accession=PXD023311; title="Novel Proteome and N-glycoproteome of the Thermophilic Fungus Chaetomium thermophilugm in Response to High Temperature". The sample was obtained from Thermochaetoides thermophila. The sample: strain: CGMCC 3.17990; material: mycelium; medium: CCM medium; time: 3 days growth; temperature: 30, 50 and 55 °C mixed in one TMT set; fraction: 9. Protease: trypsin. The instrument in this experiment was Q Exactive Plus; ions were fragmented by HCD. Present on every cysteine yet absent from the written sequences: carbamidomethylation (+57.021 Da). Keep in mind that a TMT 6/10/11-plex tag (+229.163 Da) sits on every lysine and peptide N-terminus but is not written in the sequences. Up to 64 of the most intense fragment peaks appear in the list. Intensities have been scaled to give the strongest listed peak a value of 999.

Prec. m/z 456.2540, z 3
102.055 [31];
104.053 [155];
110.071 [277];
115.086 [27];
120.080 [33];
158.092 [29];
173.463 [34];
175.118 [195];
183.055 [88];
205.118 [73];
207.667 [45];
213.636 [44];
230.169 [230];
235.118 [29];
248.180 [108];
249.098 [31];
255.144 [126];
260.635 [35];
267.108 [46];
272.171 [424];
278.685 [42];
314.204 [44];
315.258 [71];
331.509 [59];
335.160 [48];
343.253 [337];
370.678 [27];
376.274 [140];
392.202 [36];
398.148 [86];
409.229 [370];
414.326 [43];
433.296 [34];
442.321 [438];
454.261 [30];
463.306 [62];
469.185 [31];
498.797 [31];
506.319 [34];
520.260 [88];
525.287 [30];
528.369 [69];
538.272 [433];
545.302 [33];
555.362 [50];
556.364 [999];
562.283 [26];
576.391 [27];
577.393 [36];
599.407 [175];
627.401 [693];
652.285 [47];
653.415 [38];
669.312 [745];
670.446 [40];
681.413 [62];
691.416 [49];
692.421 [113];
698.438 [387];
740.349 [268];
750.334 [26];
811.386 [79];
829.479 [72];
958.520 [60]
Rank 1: LVNAAMEHPR
ID confidence: 99%
Close rivals: nothing close
Elemental formula: C56[13C]4H100N17[15N]O16S; Theoretical neutral mass: 1365.7390 Da; Matched intensity: 85%; Backbone bonds with an ion: 9 of 9; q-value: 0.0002
Assigned peaks:
175.118  y1+ +R
272.171  y2+ +P
409.229  y3+ +H
205.118  y3++
538.272  y4+ +E
669.312  y5+ +M
335.160  y5++
740.349  y6+ +A
370.678  y6++
811.386  y7+ +A
343.253  b1+ +L
442.321  b2+ +V
556.364  b3+ +N
627.401  b4+ +A
698.438  b5+ +A
829.479  b6+ +M
958.520  b7+ +E
158.092  y1-NH3+
255.144  y2-NH3+
392.202  y3-NH3+
520.260  y4-H2O+
260.635  y4-H2O++
652.285  y5-NH3+
681.413  b5-NH3+
315.258  a1+
414.326  a2+
528.369  a3+
599.407  a4+
670.446  a5+
235.118  HP internal
249.098  EH-H2O internal
267.108  EH internal
398.148  MEH internal
469.185  AMEH internal
102.055  immonium E
104.053  immonium M
110.071  immonium H
230.169  intact tag